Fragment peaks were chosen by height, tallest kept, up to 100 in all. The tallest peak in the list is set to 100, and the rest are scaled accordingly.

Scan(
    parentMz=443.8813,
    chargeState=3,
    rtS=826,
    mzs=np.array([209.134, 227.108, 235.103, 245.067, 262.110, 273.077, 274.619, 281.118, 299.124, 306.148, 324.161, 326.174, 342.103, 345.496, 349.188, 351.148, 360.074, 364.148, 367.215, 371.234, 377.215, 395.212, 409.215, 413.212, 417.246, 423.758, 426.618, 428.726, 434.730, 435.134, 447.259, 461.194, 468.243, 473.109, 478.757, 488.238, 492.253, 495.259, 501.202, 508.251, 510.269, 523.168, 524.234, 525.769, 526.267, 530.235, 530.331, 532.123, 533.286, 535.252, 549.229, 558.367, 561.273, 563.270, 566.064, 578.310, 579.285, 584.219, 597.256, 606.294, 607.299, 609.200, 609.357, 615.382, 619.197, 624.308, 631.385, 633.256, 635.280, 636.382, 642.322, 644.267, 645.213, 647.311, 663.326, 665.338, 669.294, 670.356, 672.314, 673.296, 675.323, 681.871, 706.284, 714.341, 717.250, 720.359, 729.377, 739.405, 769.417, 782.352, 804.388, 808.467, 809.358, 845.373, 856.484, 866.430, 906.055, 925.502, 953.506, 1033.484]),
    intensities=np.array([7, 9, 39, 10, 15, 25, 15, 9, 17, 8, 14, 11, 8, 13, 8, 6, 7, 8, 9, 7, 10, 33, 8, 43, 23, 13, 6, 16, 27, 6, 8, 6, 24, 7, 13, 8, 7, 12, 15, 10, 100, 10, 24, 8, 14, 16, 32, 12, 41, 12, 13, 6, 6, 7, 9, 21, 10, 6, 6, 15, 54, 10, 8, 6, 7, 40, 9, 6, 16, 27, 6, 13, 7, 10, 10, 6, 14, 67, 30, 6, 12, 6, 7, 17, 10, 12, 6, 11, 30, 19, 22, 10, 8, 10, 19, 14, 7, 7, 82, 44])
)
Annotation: 533.286 [y5], 670.356 [y6 +H], 769.417 [y7 +V], 428.726 [y8²⁺ +S], 953.506 [y9 +P], 468.243 [y9-H2O²⁺], 525.769 [y10-NH3²⁺]
Potential peptides:
* DFNPSVHASLDK, 55%
Observed mass: 1328.622 Da

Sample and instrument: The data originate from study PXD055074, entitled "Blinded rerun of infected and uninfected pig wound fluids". Sample organism: Sus scrofa domesticus. Experimental condition: material: wound fluid from dressing; time: 24 hours post infection (day 1); extract: endogenous peptides (30 kDa filtrate). Protease for the digest: trypsin. The spectra were recorded on timsTOF HT.